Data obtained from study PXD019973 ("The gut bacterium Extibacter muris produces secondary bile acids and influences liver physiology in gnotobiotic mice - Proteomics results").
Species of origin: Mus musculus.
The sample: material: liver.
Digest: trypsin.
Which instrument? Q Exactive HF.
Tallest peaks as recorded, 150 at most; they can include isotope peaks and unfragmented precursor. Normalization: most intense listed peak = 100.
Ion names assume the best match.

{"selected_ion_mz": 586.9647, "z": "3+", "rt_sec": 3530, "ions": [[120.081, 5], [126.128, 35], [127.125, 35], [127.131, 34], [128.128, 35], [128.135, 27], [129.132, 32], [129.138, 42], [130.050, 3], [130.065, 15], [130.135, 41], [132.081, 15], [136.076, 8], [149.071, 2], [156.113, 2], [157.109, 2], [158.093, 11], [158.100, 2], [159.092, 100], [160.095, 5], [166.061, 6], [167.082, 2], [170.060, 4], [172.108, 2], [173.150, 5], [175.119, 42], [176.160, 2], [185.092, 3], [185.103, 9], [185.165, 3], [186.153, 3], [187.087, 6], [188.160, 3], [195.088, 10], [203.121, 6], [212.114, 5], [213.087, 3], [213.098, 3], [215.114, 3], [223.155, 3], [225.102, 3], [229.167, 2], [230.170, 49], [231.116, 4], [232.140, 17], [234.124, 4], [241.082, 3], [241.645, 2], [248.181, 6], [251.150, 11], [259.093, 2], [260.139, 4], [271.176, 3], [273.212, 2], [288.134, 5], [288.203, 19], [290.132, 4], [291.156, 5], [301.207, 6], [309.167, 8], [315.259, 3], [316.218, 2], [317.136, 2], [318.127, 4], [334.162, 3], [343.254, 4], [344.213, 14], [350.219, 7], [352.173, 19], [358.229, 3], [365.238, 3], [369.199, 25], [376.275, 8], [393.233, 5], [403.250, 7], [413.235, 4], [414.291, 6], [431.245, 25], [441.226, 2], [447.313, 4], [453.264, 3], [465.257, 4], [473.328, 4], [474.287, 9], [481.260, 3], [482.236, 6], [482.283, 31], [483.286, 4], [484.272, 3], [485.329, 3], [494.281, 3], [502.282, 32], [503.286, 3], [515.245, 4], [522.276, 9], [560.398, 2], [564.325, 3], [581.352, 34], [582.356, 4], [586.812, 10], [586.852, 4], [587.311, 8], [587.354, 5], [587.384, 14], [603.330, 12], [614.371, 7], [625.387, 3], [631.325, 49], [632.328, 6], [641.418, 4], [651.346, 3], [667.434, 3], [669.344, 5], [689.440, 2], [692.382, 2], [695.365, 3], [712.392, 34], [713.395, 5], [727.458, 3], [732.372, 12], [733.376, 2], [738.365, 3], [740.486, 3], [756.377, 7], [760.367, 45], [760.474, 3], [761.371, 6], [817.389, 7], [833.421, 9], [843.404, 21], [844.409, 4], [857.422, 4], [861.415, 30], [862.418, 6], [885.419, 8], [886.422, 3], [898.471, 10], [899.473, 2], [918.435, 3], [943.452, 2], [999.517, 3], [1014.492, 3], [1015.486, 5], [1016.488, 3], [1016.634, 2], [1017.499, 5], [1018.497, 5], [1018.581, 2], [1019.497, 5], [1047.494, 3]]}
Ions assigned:
* 159.09 = immonium W
* 631.33 = b4+
* 230.17 = intact tag
* 760.37 = b5+
* 175.12 = y1+
* 129.14 = reporter ion
* 130.14 = reporter ion
* 128.13 = reporter ion
* 127.13 = reporter ion
* 126.13 = reporter ion
* 581.35 = y5+
* 712.39 = y6+
* 127.13 = reporter ion
* 502.28 = b3+
* 129.13 = reporter ion
* 482.28 = y4+
* 861.42 = b6+
* 128.14 = reporter ion
* 369.20 = y3+
* 431.25 = b2+
* 843.40 = b6-H2O+
* 352.17 = y3-NH3+
* 232.14 = y2+
* 344.21 = b1+
* 732.37 = a5+
* 603.33 = a4+
* 251.15 = int. IH
* 158.09 = y1-NH3+
* 898.47 = y7+
* 195.09 = int. HG
* 474.29 = a3+
* 833.42 = a6+
* 185.10 = y3++
* 403.25 = a2+
* 350.22 = int. VIH
* 761.37 = b5+ isotope
* 203.12 = int. MV-CO
* 632.33 = b4+ isotope
* 862.42 = b6+ isotope
* 713.40 = y6+ isotope
* 1019.50 = a7+
* 288.13 = int. TW
* 160.10 = immonium W isotope
* 582.36 = y5+ isotope
* 318.13 = int. WM
* 844.41 = b6-H2O+ isotope
* 483.29 = y4+ isotope
* 465.26 = y4-NH3+
* 290.13 = int. WM-CO
* 260.14 = int. TW-CO
* 413.24 = b2-H2O+
* 231.12 = int. MV
* 1047.49 = b7+
* 564.33 = y5-NH3+
* 503.29 = b3+ isotope
* 695.37 = y6-NH3+
* 223.16 = int. IH-CO
* 481.26 = int. MVIH
* 241.08 = int. EE-H2O
* 215.11 = y2-NH3+
* 999.52 = y8+
* 484.27 = b3-H2O+
* 259.09 = int. EE
* 899.47 = y7+ isotope
* 316.22 = a1+
* 241.65 = y4++
* 157.11 = y1-H2O+
* 733.38 = a5+ isotope
* 441.23 = y7-NH3++
Putative peptide: [+229.1629]-NSAEETWMVIHGR [near certain, 99%]
Modified residues: a TMT 6/10/11-plex tag on the N-terminus
Calculated monoisotopic mass: 1757.8722 Da
Mass error: +0.0 ppm
Matched intensity: 74%
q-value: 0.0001
Protein's organism: Mus musculus
Order not fixed by the main ion series: none